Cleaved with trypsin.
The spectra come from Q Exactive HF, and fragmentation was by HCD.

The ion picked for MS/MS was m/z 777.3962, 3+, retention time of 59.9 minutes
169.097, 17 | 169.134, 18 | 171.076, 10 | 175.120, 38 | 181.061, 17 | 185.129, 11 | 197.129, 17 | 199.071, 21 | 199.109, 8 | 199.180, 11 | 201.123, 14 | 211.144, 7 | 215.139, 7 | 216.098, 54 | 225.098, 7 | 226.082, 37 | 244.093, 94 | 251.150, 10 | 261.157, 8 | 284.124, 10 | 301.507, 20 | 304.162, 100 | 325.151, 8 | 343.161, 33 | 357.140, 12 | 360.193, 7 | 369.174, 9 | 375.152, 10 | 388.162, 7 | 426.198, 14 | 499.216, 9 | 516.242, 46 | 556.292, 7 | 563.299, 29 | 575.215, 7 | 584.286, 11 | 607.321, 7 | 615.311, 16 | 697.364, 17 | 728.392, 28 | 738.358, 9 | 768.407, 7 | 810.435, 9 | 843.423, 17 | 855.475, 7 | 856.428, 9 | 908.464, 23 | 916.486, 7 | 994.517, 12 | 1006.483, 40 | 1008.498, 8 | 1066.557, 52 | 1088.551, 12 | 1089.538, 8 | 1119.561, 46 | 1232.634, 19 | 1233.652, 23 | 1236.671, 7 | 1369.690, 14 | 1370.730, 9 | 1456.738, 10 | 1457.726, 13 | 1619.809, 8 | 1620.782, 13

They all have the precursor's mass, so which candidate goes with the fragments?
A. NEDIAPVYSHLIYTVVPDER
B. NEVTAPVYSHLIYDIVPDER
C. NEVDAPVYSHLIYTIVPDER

Answer: B (NEVTAPVYSHLIYDIVPDER). Ion matches (b and y): 5 for A, 15 for B and 8 for C.

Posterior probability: 99%
Fragment annotation: 175.120 = y1 | 304.162 = y2 | 516.242 = y4 | 615.311 = y5 | 728.392 = y6 | 843.423 = y7 | 1006.483 = y8 | 1119.561 = y9 | 1232.634 = y10 | 1456.738 = y12 | 1619.809 = y13 | 908.464 = y15 2+ | 994.517 = y17 2+ | 244.093 = b2 | 343.161 = b3 | 499.216 = y4-NH3 | 226.082 = b2-H2O | 325.151 = b3-H2O | 426.198 = b4-H2O | 856.428 = b8-H2O | 216.098 = a2 | 169.097 = int AP | 169.134 = int PV-CO | 197.129 = int PV | 201.123 = int VT | 225.098 = int SH | 251.150 = int HL | 360.193 = int PVY | 388.162 = int YSH | 584.286 = int PVYSH | 697.364 = int PVYSHL